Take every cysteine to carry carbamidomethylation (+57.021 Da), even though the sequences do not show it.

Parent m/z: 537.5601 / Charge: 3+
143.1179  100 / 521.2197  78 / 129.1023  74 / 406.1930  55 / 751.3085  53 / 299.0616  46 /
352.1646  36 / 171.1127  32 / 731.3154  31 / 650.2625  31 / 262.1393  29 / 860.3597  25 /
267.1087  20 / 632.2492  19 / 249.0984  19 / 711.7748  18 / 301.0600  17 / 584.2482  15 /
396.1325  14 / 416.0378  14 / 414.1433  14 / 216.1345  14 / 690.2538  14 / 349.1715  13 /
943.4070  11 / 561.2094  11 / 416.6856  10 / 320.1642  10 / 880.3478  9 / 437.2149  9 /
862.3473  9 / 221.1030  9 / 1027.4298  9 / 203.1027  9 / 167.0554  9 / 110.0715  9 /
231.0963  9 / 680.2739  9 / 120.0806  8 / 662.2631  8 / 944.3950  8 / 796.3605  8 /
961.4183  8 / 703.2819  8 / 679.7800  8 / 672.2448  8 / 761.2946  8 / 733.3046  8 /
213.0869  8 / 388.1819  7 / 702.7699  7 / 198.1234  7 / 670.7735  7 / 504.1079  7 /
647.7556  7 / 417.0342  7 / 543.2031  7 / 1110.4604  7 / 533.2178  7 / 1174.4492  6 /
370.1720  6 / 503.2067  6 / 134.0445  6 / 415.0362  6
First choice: AVEHM[Oxidation]FETEDGSKD
How sure: 0.99
PTMs: oxidation on M5
Precursor mass error: +1.1 ppm
Bonds covered: 11 of 13
Protein match: Spindlin-1 (SPIN1, Q9Y657)
Position in protein: 136-149
Order taken from the database: A1-V2, E3-H4
Fragment matches: {"110.0715": "Imm-H", "120.0806": "Imm-F", "134.0445": "y1", "143.1179": "a2", "171.1127": "b2", "198.1234": "int SK-H2O", "203.1027": "int ET-CO", "213.0869": "int ET-H2O", "216.1345": "int SK", "231.0963": "int ET", "249.0984": "int EH-H2O", "262.1393": "y2", "267.1087": "int EH", "349.1715": "y3", "388.1819": "y4-H2O", "396.1325": "int EHM[Oxidation]-H2O", "406.1930": "y4", "414.1433": "int EHM[Oxidation]", "437.2149": "b4", "503.2067": "y5-H2O", "521.2197": "y5", "561.2094": "int EHM[Oxidation]F", "584.2482": "b5", "632.2492": "y6-H2O", "650.2625": "y6", "711.7748": "y12-H2O(2+)", "731.3154": "b6", "733.3046": "y7-H2O", "751.3085": "y7", "796.3605": "b7-CH4SO", "860.3597": "b7", "862.3473": "y8-H2O", "880.3478": "y8", "1027.4298": "y9", "1110.4604": "y10-CH4SO", "1174.4492": "y10"}

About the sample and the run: Taxon: Homo sapiens. MS2 fragmentation method: HCD.